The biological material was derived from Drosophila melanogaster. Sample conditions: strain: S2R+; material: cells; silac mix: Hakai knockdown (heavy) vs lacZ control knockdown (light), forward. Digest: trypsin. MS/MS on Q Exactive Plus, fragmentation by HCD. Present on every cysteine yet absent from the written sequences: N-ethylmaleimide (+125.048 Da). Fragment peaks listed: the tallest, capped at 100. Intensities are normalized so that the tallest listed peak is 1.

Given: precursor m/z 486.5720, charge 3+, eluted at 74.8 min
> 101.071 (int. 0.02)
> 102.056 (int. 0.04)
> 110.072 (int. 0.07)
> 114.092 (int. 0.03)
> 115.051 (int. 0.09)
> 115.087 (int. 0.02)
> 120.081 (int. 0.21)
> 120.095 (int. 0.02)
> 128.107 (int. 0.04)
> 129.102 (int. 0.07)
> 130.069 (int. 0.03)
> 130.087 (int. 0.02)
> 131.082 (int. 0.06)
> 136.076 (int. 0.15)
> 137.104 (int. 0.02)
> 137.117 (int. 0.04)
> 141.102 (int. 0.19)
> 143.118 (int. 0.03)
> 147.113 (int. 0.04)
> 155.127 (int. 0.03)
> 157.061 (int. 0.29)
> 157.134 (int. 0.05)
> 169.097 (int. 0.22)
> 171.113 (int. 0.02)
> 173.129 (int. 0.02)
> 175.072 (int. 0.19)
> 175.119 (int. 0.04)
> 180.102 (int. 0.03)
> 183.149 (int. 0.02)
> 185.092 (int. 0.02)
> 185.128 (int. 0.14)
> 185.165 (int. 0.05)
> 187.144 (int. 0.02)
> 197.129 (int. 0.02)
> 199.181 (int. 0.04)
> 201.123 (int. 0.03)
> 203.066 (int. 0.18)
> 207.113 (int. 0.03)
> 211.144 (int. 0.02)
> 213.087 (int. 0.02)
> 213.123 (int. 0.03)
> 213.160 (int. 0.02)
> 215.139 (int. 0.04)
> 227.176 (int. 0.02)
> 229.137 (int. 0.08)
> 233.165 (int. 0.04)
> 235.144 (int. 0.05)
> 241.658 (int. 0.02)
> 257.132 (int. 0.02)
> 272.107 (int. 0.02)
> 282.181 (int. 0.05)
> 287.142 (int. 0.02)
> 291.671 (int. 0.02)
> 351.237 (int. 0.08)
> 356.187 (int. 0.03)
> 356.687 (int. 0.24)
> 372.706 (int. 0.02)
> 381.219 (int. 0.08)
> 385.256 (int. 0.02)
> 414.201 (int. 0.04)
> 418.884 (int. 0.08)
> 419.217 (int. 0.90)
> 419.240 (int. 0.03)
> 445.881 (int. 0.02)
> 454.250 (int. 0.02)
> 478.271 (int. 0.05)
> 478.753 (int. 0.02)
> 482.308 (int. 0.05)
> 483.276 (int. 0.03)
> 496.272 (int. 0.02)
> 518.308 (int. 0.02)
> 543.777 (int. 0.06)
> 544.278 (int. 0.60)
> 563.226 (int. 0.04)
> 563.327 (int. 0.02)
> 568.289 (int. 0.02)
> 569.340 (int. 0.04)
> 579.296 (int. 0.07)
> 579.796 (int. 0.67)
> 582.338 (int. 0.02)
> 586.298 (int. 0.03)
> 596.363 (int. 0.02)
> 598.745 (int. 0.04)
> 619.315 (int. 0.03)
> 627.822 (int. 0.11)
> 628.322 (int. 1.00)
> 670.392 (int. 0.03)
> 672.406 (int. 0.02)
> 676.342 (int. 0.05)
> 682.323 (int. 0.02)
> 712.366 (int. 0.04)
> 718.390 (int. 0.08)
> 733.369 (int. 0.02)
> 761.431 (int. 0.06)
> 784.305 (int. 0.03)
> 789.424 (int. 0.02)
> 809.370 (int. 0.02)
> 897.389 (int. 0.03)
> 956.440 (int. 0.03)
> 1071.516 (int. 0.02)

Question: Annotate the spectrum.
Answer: {"y1 +R(+10)": 185.128, "y2 +R(+10)": 351.237, "y5 +MTE": 712.366, "y5²⁺": 356.687, "y6²⁺ +D": 414.201, "y8²⁺ +IF": 544.278, "y9²⁺ +A": 579.796, "y10²⁺ +P": 628.322, "y10³⁺": 419.217, "b2 +SD": 203.066, "y10-H2O²⁺": 619.315, "a2": 175.072, "PA-CO internal": 141.102, "PA internal": 169.097, "DP-CO internal": 185.092, "DP internal": 213.087, "PAI internal": 282.181, "imm(E)": 102.056, "imm(F)": 120.081}

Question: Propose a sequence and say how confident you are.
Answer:
* SDPAIFDMTER(+10)R(+10) [99%]